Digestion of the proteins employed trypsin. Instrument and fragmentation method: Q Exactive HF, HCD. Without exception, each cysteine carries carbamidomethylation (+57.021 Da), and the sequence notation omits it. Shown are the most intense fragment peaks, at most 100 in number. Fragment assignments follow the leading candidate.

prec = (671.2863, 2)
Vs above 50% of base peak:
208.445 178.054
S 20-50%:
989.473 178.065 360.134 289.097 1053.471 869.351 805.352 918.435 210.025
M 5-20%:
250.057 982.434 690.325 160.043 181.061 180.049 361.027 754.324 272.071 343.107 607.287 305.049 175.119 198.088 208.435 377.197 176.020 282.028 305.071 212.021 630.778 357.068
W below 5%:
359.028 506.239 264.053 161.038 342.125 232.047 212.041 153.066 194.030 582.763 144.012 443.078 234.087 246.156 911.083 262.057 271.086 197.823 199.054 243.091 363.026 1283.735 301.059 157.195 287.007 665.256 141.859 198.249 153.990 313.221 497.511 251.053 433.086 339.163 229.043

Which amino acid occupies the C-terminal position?
R, that is, arginine.

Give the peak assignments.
{"175.119": "y1", "246.156": "y2", "271.086": "b2-H2O", "272.071": "b2-NH3", "289.097": "b2", "342.125": "b3-H2O", "343.107": "b3-NH3", "360.134": "b3", "377.197": "y3", "506.239": "y4", "607.287": "y5", "690.325": "y6-CH4SO", "754.324": "y6", "805.352": "y7-CH4SO", "869.351": "y7", "918.435": "y8-CH4SO", "982.434": "y8", "989.473": "y9-CH4SO", "1053.471": "y9"}

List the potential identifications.
CQALDM(+15.99)TEMAR
Reliability: almost certain, 99%

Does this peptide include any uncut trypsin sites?
Zero.

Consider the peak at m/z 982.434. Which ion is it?
Ion: y8. m/z: 982.434. Corresponds to the last 8 residues (LDMTEMAR), charge 1+.

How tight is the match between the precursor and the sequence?
Taking 671.2834 as the calculated m/z, the error equals +4.3 ppm.